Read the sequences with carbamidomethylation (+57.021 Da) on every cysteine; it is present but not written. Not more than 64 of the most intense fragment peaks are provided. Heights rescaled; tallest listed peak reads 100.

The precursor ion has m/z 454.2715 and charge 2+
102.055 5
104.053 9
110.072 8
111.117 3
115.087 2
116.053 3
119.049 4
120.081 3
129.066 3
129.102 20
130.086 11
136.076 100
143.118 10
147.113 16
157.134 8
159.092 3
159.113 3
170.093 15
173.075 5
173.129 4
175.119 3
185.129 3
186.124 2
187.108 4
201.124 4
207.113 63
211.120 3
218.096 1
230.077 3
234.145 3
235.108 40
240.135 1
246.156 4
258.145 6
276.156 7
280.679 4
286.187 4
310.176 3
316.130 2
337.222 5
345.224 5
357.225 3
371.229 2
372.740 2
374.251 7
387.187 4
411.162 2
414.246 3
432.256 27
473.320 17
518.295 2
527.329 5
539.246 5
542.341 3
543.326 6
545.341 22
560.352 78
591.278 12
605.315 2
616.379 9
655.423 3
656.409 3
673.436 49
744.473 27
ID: YAISVARK [firm, 99%]
Modified residues: none
Molecular formula: C41H70N12O11
Mass error: -0.3 ppm
Bond coverage: 6 of 7
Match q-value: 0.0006
Organism: Mus musculus
Measured neutral mass: 906.528 Da
Peak assignments:
129.102  y1-H2O+
130.086  y1-NH3+
136.076  imm Y
147.113  y1+
157.134  internal AI-CO
159.113  internal SV-CO
173.129  internal IS-CO
185.129  internal AI
187.108  internal SV
201.124  internal IS
207.113  a2+
235.108  b2+
240.135  internal SVA-H2O
258.145  internal SVA
280.679  y5++
286.187  y2-NH3+
337.222  y6++
357.225  y3-NH3+
371.229  internal AISV
372.740  y7++
374.251  y3+
414.246  internal SVAR
473.320  y4+
542.341  y5-H2O+
543.326  y5-NH3+
560.352  y5+
655.423  y6-H2O+
656.409  y6-NH3+
673.436  y6+
744.473  y7+

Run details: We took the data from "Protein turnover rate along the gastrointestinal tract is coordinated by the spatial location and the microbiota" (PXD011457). The sample was obtained from Mus musculus. Sample details: fraction: SAX fraction pH 3. The peptides come from proteins digested with trypsin. Which fragmentation method? HCD.